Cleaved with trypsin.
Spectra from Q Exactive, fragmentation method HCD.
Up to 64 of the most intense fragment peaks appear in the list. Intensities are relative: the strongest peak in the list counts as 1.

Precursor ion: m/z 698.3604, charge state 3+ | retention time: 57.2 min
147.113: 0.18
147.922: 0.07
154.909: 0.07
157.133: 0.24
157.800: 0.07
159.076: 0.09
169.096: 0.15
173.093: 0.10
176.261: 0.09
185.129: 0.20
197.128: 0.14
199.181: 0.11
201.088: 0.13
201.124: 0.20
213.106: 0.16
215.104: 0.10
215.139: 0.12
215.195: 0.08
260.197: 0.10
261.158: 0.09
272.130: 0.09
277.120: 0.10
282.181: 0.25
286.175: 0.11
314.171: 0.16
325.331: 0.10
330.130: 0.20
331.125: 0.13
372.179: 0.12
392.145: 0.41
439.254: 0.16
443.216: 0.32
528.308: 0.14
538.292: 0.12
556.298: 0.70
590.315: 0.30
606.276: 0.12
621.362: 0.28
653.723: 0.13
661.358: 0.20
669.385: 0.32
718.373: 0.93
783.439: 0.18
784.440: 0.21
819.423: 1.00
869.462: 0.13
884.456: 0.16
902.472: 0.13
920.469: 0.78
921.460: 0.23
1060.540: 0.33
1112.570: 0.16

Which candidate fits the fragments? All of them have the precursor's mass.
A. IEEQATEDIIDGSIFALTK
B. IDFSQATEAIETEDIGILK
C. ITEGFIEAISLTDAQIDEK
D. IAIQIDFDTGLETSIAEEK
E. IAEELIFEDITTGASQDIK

Select E (IAEELIFEDITTGASQDIK).

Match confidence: 0.99
Fragment assignments:
ion	m/z
y8	819.423
y7	718.373
y9	920.469
b5	556.298
int(FED)	392.145
b4	443.216
b6	669.385
y5	590.315
a2	157.133
y6	661.358
b2	185.129
int(AEE)	330.130
y1	147.113
b3	314.171
int(IT-H2O)	197.128
int(AE)	201.088
int(SQD)	331.125
int(IT)	215.139
int(EEL)	372.179
b5-H2O	538.292
a3	286.175
y2	260.197
int(FE)	277.120
int(AE-CO)	173.093
int(TG)	159.076
int(IF)	261.158